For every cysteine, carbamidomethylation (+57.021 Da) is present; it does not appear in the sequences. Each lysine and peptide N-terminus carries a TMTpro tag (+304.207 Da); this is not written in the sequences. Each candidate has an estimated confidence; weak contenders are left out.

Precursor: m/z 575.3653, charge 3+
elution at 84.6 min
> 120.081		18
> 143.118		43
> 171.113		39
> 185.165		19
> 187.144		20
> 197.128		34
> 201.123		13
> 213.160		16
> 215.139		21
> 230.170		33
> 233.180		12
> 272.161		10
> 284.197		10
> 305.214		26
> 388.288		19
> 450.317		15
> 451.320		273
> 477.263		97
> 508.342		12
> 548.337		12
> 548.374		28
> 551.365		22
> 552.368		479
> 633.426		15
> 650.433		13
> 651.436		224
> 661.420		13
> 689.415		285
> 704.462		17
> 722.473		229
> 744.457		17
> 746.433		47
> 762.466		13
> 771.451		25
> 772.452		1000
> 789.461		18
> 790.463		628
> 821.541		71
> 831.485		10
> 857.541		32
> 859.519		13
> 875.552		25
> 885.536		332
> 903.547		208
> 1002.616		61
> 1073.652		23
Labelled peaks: 451.320 -> y1 | 552.368 -> y2 | 651.436 -> y3 | 722.473 -> y4 | 821.541 -> y5 | 477.263 -> b2 | 689.415 -> b4 | 790.463 -> b5 | 903.547 -> b6 | 1002.616 -> b7 | 1073.652 -> b8 | 633.426 -> y3-18 | 704.462 -> y4-18 | 772.452 -> b5-18 | 885.536 -> b6-18 | 548.337 -> a3 | 661.420 -> a4 | 762.466 -> a5 | 875.552 -> a6 | 143.118 -> int. VA-28 | 171.113 -> int. VA | 185.165 -> int. VL-28 | 187.144 -> int. LT-28 | 197.128 -> int. LT-18 | 201.123 -> int. VT | 213.160 -> int. VL | 215.139 -> int. LT | 272.161 -> int. AVT | 284.197 -> int. IVA | 305.214 -> cleaved tag
What it could be:
#1 GDVLTIVAVTK: 0.99
Chemical formula: C66[13C]14H140N14[15N]4O22
Cleavages seen: 8 of 10
Protein's organism: Rattus norvegicus
Precursor neutral mass: 1723.074 Da
Order taken from the database: G1-D2, V3-L4

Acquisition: The sample was prepared from Rattus norvegicus. Sample details: material: hippocampus; time: young adult (8 weeks old at start); tmt mix: ethanol gavage and water gavage rats; fraction: 13. Proteolytic enzyme: trypsin. Recorded on Q Exactive HF.